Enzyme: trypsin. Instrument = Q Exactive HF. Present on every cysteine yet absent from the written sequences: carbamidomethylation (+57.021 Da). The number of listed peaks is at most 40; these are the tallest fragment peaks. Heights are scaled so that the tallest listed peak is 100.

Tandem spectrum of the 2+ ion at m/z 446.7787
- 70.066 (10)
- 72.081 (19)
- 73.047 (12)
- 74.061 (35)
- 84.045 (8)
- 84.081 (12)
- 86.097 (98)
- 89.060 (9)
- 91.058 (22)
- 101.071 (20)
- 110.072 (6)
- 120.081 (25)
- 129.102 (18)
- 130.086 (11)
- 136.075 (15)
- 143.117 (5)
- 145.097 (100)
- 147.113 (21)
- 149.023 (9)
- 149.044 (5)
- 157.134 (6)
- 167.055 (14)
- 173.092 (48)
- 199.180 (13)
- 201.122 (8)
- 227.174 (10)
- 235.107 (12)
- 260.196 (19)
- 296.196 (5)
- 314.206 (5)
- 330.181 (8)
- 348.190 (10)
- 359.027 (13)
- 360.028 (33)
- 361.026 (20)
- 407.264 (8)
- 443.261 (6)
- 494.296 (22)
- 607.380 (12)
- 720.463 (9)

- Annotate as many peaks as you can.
  147.113 -> y1 +K; 260.196 -> y2 +L; 407.264 -> y3 +F; 494.296 -> y4 +S; 607.380 -> y5 +I; 720.463 -> y6 +L; 173.092 -> b2 +TA; 129.102 -> y1-H2O; 130.086 -> y1-NH3; 74.061 -> a1; 145.097 -> a2; 199.180 -> internal LI-CO; 201.122 -> internal IS; 227.174 -> internal LI; 235.107 -> internal SF; 296.196 -> internal LIS-H2O; 314.206 -> internal LIS; 330.181 -> internal ISF-H2O; 348.190 -> internal ISF; 84.081 -> K-NH3 immonium; 86.097 -> L/I immonium; 120.081 -> F immonium

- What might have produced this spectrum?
  TALISFLK
Match probability: 0.99

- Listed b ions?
  b2.